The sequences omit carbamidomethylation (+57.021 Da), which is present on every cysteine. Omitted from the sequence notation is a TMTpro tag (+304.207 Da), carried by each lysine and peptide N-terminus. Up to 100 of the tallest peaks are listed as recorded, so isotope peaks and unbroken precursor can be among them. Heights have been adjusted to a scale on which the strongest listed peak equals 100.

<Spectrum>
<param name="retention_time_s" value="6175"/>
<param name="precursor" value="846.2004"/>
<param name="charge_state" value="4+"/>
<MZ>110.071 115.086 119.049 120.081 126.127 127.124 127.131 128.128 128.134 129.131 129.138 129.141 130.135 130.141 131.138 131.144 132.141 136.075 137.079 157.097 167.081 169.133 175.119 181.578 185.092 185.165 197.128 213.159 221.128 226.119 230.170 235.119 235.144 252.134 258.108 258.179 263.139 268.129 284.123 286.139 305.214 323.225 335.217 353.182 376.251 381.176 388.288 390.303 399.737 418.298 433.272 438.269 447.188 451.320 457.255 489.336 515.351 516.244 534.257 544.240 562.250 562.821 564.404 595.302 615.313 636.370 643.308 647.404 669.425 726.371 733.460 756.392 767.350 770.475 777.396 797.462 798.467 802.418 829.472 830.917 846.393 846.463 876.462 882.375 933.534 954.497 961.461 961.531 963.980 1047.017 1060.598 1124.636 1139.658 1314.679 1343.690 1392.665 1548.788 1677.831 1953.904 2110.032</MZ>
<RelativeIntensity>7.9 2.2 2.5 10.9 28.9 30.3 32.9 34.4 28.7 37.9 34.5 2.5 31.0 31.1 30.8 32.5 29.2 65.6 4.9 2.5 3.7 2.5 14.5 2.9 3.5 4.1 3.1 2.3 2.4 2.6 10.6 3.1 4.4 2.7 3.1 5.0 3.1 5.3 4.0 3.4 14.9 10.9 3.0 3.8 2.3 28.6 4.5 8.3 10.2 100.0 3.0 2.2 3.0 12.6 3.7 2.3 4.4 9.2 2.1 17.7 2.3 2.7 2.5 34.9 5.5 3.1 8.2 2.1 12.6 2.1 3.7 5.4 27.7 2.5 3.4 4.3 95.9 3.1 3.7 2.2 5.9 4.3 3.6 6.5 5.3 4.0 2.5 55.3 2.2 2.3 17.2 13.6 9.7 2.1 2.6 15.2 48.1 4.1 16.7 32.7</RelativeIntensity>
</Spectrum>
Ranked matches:
  LPPGEYVLVPSTFEPHKDGDFCIR [0.99]
Monoisotopic mass: 3380.7724 Da; Precursor error: +0.0 ppm; Explained intensity: 83%; Backbone bonds with an ion: 15 of 23; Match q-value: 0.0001; Measured neutral mass: 3380.772 Da
Fragment ions:
imm H 110.07
imm F 120.08
reporter ion 126.13
reporter ion 127.12
reporter ion 127.13
reporter ion 128.13
reporter ion 128.13
reporter ion 129.13
reporter ion 129.14
reporter ion 129.14
reporter ion 130.14
reporter ion 130.14
reporter ion 131.14
reporter ion 131.14
reporter ion 132.14
imm Y 136.08
imm Y isotope 137.08
internal-PS-CO 157.10
internal-PS-H2O 167.08
internal-VP-CO 169.13
y1+ 175.12
internal-PS 185.09
internal-VL-CO 185.17
internal-VP 197.13
internal-VL 213.16
internal-PH 235.12
internal-YV-CO 235.14
internal-PPG 252.13
internal-YV 263.14
internal-PST-H2O 268.13
internal-PGE 284.12
internal-PST 286.14
intact tag 305.21
internal-PPGE 381.18
a1+ 390.30
b1+ 418.30
internal-PGEY 447.19
b2+ 515.35
internal-PPGEY 544.24
internal-PSTFE 562.25
y4+ 595.30
internal-PPGEYV 643.31
b4+ 669.43
y9++ 726.37
y6+ 767.35
a5+ 770.48
b5+ 798.47
y7+ 882.38
a6+ 933.53
internal-PHKDGD 954.50
b6+ 961.53
b7+ 1060.60
y8+ 1314.68
y10+ 1548.79
y11+ 1677.83
y15+ 2110.03

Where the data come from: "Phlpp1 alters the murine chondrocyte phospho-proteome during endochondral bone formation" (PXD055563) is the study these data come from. The sample comes from Mus musculus. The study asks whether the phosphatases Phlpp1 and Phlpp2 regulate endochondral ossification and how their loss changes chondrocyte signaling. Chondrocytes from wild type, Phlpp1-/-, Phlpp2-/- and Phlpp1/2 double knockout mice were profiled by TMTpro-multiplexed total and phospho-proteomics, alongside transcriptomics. Conditions of this sample: material: chondrocytes; extract: total protein (unenriched); fraction: 08. Peptides were generated by digestion with trypsin. Acquired on Orbitrap Fusion Lumos.